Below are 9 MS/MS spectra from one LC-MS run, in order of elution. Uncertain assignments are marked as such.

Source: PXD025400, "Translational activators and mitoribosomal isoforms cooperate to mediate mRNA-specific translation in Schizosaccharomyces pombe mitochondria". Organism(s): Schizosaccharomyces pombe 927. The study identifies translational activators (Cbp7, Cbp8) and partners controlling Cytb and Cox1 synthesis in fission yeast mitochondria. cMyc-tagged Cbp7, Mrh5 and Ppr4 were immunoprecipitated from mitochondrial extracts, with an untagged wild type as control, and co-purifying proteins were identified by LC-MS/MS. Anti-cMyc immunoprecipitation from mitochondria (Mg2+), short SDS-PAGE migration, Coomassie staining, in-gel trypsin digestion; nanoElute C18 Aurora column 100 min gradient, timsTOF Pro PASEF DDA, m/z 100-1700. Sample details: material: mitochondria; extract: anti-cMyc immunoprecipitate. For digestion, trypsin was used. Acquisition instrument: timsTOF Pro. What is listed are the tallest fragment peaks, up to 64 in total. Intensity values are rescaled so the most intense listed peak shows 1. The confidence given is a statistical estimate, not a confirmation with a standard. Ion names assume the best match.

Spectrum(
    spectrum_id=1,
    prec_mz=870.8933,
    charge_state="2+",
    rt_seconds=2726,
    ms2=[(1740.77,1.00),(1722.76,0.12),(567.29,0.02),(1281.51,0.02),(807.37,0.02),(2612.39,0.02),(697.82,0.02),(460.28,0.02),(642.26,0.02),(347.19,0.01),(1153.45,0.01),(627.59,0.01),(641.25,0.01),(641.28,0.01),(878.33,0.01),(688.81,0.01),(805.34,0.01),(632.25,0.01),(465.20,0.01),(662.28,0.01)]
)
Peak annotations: 347.19 y3; 460.28 y4; 567.29 y9 2+; 1281.51 b10; 632.25 b10-H2O 2+
Top candidate: EYAEDMREQELAEK
Reliability: 0.60
Measured neutral mass: 1739.772 Da

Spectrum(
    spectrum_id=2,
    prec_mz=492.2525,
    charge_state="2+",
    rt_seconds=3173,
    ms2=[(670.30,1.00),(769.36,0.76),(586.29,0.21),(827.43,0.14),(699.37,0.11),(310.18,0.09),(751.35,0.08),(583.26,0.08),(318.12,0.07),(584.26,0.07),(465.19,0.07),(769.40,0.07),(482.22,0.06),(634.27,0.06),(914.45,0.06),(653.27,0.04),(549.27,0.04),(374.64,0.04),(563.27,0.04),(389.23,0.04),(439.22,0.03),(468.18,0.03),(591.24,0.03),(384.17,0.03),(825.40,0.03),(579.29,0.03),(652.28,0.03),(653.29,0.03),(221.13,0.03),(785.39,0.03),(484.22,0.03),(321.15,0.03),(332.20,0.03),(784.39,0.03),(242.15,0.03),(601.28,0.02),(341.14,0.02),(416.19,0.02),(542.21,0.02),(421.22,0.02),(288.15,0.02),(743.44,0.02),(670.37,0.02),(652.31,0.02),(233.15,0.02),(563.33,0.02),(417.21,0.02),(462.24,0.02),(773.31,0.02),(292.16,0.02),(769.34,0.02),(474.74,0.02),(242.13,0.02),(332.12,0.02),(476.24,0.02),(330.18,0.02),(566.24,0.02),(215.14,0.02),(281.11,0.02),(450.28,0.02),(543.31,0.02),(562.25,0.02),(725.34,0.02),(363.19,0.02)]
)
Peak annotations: 482.22 y3; 583.26 y4; 670.30 y5; 769.36 y6; 215.14 b2; 318.12 y2-NH3; 465.19 y3-NH3; 566.24 y4-NH3; 652.28 y5-H2O; 653.27 y5-NH3; 751.35 y6-H2O
Top candidate: TLVSTFC[+57.0215]R
Reliability: 0.99
Precursor mass error: -0.2 ppm | Backbone bonds with an ion: 4 of 7 | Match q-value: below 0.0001 | Measured neutral mass: 982.490 Da
Likely also present: ASGAIFEYK, charge 2, m/z 493.25; its peaks: 310.18 y2; 439.22 y3; 586.29 y4; 699.37 y5; 827.43 y7

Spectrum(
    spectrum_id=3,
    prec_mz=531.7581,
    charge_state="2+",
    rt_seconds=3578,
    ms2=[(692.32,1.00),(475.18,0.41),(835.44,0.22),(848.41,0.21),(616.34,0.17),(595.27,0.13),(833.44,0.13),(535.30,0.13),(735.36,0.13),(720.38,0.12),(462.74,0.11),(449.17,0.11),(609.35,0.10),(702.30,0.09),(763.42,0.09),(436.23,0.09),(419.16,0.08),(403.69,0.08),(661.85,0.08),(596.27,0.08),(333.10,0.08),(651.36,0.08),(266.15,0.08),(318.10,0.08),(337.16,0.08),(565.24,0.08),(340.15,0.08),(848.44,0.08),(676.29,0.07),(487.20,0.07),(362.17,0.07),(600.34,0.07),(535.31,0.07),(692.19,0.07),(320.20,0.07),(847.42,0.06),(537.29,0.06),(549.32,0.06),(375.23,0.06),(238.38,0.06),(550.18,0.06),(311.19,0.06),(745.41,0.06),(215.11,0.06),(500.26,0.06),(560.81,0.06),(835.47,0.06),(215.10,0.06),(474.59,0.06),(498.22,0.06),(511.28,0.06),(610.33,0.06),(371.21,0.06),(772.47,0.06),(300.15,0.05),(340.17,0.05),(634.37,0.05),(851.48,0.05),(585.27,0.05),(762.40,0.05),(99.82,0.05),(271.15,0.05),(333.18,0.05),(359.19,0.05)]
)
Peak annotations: 333.18 y3; 595.27 y5; 692.32 y6; 848.41 y8; 215.10 b2; 475.18 internal PFDD
Top candidate: DVGVPFDDAK
Reliability: 0.90
Precursor mass error: -1.2 ppm | Backbone bonds with an ion: 4 of 9 | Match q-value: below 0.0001 | Measured neutral mass: 1061.502 Da

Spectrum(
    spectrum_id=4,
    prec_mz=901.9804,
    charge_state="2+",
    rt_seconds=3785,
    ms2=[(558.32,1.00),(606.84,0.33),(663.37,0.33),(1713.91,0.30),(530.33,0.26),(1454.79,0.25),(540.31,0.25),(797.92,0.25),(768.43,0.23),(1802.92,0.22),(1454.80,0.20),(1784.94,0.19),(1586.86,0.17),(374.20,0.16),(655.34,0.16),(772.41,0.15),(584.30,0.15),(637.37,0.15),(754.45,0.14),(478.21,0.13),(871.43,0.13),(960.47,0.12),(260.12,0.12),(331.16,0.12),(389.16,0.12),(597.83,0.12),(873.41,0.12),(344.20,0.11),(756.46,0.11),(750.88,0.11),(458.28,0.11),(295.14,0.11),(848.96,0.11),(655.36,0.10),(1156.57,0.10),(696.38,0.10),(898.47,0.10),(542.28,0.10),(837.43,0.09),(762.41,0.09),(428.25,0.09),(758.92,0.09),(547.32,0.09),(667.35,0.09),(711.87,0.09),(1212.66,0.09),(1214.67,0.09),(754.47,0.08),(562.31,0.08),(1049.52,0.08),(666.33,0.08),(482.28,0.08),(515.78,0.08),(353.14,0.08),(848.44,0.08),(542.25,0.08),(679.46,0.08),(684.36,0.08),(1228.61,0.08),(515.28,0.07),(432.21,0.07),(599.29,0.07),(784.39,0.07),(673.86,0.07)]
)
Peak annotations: 478.21 y5; 1049.52 y12; 344.20 b3; 558.32 b5; 754.45 b7; 1212.66 b13; 606.84 b13 2+; 663.37 b14 2+; 1454.79 b15; 1713.91 b18; 331.16 y4-H2O; 540.31 b5-H2O; 637.37 b6-H2O; 562.31 b12-H2O 2+; 597.83 b13-H2O 2+; 762.41 b16-H2O 2+; 797.92 b17-H2O 2+; 848.44 b18-H2O 2+; 530.33 a5
Top candidate: SKQLTPVGTTAGAIESATA
Reliability: 0.90
Precursor mass error: +2.3 ppm | Backbone bonds with an ion: 7 of 18 | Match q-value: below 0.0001 | Measured neutral mass: 1801.946 Da

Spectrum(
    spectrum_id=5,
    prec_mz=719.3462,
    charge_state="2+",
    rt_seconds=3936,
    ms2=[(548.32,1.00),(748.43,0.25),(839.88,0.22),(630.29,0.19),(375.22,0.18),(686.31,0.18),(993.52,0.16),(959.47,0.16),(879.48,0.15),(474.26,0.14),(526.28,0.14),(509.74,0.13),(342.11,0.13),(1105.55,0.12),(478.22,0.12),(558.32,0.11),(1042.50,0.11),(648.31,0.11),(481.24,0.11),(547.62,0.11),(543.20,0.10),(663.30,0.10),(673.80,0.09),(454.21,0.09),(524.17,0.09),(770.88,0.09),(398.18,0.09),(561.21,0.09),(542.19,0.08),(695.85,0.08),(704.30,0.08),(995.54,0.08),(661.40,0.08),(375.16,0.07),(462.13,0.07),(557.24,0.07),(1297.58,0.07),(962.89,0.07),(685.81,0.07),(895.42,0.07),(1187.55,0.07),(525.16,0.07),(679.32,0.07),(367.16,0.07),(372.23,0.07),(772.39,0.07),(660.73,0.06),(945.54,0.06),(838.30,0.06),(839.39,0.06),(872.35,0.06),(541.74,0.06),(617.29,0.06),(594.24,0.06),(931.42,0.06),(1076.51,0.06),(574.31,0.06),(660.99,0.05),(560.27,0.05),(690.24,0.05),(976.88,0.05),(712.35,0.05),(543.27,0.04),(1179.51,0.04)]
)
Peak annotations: 548.32 y4; 661.40 y5; 748.43 y6; 879.48 y7; 993.52 y8; 542.19 b5-NH3; 872.35 b8-H2O
Top candidate: SDNQNMSIPYIR
Reliability: 0.90
Precursor mass error: +4.2 ppm | Backbone bonds with an ion: 5 of 11 | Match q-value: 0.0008 | Measured neutral mass: 1436.678 Da

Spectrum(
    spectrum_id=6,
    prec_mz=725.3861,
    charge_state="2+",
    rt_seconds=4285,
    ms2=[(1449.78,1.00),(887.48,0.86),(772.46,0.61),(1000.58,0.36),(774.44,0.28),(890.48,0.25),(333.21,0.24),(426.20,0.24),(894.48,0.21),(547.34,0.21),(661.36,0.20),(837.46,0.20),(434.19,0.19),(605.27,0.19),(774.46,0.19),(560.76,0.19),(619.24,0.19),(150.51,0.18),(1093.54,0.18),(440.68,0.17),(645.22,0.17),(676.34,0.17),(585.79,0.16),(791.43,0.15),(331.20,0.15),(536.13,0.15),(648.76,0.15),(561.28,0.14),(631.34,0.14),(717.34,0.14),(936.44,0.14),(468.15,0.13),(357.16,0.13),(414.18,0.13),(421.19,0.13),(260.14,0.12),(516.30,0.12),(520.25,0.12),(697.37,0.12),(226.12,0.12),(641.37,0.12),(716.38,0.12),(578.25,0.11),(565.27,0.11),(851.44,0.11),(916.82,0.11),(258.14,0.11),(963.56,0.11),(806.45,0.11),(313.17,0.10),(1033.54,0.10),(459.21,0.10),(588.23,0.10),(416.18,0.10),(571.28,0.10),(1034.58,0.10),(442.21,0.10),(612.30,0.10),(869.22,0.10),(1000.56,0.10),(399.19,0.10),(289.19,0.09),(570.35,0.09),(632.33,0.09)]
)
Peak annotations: 661.36 y6; 774.44 y7; 426.20 b4; 676.34 b6; 890.48 b8; 894.48 y8-NH3; 716.38 parent-H2O 2+; 1449.78 parent
Top candidate: [-17.0265]-QSLNIHITDAINK
Reliability: 0.60
Not ruled out: GTGSFIDPQTLSVK (0.20)
Measured neutral mass: 1448.758 Da

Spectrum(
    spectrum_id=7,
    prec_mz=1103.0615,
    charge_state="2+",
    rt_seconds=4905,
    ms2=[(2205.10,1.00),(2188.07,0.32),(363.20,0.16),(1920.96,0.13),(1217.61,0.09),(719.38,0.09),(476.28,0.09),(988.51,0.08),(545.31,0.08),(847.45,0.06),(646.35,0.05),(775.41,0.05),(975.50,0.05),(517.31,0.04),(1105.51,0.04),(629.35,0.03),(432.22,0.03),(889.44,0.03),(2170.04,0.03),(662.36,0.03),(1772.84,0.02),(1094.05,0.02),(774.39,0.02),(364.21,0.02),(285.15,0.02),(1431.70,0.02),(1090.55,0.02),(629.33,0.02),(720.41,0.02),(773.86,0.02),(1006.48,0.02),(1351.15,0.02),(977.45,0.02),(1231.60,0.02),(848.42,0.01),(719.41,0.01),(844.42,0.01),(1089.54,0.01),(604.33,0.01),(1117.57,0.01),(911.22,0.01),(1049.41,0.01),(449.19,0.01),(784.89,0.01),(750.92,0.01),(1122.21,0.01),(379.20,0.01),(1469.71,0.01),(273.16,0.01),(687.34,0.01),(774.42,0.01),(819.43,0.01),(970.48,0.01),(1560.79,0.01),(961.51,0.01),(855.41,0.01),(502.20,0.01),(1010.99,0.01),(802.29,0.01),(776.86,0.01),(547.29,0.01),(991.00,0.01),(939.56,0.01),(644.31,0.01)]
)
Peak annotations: 363.20 y3; 476.28 y4; 662.36 y5; 719.38 y6; 847.45 y7; 975.50 y8; 1089.54 y9; 1217.61 y10; 1431.70 y12; 1920.96 y16; 285.15 b3; 432.22 b4; 545.31 b5; 646.35 b6; 774.42 b7; 889.44 b8; 988.51 b9; 629.33 b6-NH3; 1469.71 b13-NH3; 517.31 a5; 1094.05 parent-H2O 2+; 2205.10 parent; 1090.55 y9 iso1
Top candidate: NGIFLTQDVQNQQGWISTR
Reliability: 0.99
Precursor mass error: +5.0 ppm | Backbone bonds with an ion: 14 of 18 | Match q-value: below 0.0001 | Measured neutral mass: 2204.108 Da

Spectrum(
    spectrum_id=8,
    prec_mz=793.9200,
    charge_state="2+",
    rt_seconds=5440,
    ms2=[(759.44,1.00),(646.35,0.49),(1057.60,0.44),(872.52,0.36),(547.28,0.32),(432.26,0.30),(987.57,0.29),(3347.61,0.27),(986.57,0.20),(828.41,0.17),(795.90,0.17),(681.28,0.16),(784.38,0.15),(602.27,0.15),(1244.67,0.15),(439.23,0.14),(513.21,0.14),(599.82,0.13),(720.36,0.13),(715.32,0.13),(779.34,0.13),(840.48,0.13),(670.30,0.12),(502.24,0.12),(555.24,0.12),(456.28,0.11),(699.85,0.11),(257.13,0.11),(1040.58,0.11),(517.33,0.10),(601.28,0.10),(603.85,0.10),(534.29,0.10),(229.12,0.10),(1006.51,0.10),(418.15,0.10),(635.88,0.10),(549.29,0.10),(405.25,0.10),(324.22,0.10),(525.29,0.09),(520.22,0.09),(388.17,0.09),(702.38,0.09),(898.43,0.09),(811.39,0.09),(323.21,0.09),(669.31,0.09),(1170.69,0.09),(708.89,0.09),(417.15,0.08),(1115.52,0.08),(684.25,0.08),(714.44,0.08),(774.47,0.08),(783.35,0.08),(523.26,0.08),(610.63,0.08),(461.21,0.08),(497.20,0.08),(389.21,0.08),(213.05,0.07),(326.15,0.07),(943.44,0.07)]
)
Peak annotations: 432.26 y4; 547.28 y5; 646.35 y6; 759.44 y7; 872.52 y8; 986.57 y9; 1057.60 y10; 1170.69 y11; 417.15 b4; 601.28 b6; 715.32 b7; 828.41 b8; 1040.58 y10-NH3; 513.21 b5-NH3; 811.39 b8-NH3; 388.17 internal NC[+57.0215]L
Top candidate: AANC[+57.0215]LANILVDVASR
Reliability: 0.99
Precursor mass error: +0.5 ppm | Backbone bonds with an ion: 8 of 14 | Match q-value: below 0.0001 | Measured neutral mass: 1585.825 Da

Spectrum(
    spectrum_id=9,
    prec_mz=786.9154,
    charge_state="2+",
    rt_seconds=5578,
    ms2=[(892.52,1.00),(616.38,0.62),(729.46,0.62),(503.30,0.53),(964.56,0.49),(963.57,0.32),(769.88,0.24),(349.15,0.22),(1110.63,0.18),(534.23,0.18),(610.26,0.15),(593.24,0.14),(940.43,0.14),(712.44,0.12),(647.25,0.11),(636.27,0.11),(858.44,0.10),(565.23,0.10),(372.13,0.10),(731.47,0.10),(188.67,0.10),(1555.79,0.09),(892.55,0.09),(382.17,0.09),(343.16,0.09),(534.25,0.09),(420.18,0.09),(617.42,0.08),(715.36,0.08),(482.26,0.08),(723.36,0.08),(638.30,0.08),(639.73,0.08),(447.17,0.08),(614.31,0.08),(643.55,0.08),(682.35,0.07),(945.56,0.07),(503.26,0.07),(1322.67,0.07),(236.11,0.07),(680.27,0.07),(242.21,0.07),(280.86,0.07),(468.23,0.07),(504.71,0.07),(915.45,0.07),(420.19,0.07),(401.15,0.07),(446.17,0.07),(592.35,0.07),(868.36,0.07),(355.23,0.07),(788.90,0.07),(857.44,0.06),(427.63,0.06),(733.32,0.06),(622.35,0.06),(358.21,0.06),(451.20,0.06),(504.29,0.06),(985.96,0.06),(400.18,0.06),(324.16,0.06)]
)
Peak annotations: 503.30 y4; 616.38 y5; 729.46 y6; 892.52 y7; 963.57 y8; 1110.63 y9; 349.15 b3; 610.26 b5; 712.44 y6-NH3; 945.56 y8-H2O; 446.17 b4-NH3; 593.24 b5-NH3; 940.43 b8-NH3; 382.17 internal FAY
Top candidate: FNSNFAYLLNTIR
Reliability: 0.99
Precursor mass error: +4.2 ppm | Backbone bonds with an ion: 7 of 12 | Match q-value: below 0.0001 | Measured neutral mass: 1571.816 Da